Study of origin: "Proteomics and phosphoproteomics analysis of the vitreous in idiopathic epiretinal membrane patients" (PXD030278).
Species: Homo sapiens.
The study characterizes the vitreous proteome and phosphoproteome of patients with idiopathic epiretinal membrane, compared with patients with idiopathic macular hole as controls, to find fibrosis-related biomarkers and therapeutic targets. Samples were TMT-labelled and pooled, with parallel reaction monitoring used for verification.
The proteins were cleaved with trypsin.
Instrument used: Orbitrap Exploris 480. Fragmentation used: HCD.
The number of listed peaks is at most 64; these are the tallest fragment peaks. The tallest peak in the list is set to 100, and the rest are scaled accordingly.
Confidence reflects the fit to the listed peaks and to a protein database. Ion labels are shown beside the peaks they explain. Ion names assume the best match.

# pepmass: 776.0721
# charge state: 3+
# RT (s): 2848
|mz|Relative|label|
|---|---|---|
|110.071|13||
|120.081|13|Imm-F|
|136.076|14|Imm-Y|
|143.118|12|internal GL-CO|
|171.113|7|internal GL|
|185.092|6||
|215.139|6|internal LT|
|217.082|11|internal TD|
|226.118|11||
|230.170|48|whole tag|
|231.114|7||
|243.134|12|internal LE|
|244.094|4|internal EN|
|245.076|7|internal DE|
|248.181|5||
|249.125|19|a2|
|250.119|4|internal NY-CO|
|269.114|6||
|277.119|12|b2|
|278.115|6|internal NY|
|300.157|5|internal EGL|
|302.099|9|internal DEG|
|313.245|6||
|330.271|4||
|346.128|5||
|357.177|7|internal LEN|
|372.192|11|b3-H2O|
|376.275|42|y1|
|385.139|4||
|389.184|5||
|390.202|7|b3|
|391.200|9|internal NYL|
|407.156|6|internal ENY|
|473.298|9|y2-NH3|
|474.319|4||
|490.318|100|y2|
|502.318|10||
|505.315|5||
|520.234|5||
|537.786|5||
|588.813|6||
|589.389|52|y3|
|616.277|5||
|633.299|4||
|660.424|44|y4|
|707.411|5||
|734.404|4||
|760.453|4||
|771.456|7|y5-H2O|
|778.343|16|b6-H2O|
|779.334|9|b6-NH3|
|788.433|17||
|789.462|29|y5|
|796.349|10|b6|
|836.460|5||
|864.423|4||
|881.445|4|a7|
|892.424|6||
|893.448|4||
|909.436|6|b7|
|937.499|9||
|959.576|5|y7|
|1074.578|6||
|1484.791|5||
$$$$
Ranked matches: {"EFLENYLLTDEGLEAVNK(tmt)": "99%"}
Modifications: a TMT 6/10/11-plex tag on K18 | Precursor error: +0.1 ppm | Bonds covered: 10 of 17 | Protein: Maltose/maltodextrin-binding periplasmic protein (malE, P0AEX9) | Protein's organism: Escherichia coli | Order taken from the database: E1-F2, E4-Y6, L8-E11, G12-L13